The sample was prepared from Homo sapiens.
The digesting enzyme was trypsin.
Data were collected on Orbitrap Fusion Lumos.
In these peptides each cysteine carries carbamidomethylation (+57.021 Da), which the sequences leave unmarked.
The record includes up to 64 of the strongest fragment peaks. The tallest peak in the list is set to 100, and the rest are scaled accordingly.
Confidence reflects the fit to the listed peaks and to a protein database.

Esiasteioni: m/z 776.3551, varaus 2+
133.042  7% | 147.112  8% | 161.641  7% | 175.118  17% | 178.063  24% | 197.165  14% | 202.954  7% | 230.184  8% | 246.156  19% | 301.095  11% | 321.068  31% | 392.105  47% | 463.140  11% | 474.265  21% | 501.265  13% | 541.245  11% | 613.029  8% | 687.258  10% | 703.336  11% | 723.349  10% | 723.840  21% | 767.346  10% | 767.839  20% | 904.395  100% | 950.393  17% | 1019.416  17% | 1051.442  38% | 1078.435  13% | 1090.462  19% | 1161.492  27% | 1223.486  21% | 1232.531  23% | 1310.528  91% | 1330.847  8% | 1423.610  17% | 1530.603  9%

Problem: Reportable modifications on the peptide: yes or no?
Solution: None to report.

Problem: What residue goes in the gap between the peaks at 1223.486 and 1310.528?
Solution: Taking the difference yields 87.042, in agreement with serine (S), residue mass 87.032.

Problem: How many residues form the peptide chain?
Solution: Residue count: 15.

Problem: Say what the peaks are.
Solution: 175.118 is y1 | 246.156 is y2 | 474.265 is y4 | 703.336 is y7 | 950.393 is y9 | 1051.442 is y10 | 1223.486 is y12 | 1310.528 is y13 | 1423.610 is y14 | 501.265 is b5 | 1078.435 is b11 | 767.346 is prec-H2O++ | 767.839 is prec-NH3++ | 133.042 is imm. C(cam)

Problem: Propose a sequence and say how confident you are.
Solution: KISGDTCSGGDVEAR
Chance of being right: 99%

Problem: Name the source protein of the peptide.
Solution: Sortilin-related receptor (SORL1, Q92673), residues 730 to 744.

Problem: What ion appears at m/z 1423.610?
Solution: The peak at m/z 1423.610 is assigned to y14, which represents the last 14 residues (ISGDTCSGGDVEAR), charge 1+.

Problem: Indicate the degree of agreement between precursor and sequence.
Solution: We calculate m/z 776.3570, so the error is -2.5 ppm.